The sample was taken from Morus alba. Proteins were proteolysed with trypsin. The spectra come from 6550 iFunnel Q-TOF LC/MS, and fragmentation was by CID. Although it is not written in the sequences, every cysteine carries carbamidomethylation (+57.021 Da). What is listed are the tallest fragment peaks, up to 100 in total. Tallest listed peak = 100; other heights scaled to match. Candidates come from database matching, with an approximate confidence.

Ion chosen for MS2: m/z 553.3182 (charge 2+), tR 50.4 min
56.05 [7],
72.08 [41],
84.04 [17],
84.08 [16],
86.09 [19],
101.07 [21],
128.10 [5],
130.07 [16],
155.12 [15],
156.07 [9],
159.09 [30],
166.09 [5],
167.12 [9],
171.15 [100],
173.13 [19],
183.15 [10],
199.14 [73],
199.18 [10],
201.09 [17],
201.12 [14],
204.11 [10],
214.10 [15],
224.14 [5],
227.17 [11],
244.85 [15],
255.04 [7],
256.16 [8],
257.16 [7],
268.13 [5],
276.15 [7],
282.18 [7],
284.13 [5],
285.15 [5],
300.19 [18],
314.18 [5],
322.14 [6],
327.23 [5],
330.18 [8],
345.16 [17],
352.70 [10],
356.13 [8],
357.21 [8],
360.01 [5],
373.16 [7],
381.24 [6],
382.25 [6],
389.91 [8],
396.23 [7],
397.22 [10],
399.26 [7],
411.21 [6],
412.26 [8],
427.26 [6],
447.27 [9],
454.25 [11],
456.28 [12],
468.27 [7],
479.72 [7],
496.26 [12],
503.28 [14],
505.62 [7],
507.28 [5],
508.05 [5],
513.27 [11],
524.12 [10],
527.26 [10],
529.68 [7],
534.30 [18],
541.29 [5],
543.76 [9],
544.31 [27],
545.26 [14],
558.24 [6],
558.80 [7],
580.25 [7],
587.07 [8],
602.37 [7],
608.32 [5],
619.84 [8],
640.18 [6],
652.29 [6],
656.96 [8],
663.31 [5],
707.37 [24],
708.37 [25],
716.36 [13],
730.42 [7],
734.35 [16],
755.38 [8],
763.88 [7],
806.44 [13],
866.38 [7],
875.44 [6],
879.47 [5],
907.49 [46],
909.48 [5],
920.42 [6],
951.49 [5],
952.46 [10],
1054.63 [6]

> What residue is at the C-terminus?
Lysine, K.

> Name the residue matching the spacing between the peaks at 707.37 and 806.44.
The gap is 99.07, which matches valine (V), residue mass 99.07.

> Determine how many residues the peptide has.
Its length is 11 residues.

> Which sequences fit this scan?
VVTVGFIEGGK, probability 98%

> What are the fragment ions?
171.15 a2; 199.14 b2; 907.49 y9; 72.08 imm. V; 544.31 precursor-H2O++; 707.37 y7; 86.09 imm. L/I; 300.19 b3; 84.08 imm. K-NH3; 503.28 y5; 806.44 y8; 456.28 b5; 454.25 y9++; 357.21 VTVG internal; 282.18 b3-H2O; 399.26 b4; 381.24 b4-H2O

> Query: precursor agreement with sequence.
Calculation gives m/z 553.3162, hence an error of +3.6 ppm.